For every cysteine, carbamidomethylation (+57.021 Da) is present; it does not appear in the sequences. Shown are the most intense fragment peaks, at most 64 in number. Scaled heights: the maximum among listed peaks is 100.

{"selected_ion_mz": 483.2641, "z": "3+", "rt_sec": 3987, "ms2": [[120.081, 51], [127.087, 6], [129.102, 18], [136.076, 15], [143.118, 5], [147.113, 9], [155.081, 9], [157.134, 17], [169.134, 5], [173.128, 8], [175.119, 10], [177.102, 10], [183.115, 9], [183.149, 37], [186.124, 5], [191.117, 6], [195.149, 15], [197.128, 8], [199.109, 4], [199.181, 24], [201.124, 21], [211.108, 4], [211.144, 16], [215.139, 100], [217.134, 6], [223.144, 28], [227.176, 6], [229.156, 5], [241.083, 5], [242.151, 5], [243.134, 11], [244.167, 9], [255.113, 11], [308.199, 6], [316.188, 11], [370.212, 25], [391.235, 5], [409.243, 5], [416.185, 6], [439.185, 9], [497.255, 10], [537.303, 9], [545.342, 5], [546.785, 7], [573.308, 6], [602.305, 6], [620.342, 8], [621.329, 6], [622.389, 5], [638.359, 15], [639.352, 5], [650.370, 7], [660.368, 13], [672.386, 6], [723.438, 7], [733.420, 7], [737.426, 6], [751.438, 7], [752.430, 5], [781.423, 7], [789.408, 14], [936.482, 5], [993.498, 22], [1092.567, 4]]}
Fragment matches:
147.113	y1
545.342	y4
660.368	y5
789.408	y6
936.482	y7
993.498	y8
497.255	y8^2
1092.567	y9
546.785	y9^2
227.176	b2
129.102	y1-18
602.305	y10-18^2
199.181	a2
120.081	immonium F
Top hit: ILEVGFEDELRK
P(correct): 99%
Mods: none
Theoretical neutral mass: 1446.7718 Da
Intensity explained: 25%
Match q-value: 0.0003
Measured neutral mass: 1446.770 Da

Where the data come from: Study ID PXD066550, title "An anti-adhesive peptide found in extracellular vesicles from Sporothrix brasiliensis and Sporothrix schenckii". Source species: Sporothrix sp. EVs lyophilized, bead-lysed in 8 M urea, reduced (DTT), alkylated (iodoacetamide), trypsin-digested, stage-tip desalted; nanoLC C18 90-min gradient on Orbitrap Exploris 480, DDA with HCD. Digestion: trypsin. Mass spectrometer Orbitrap Exploris 480, fragmentation HCD.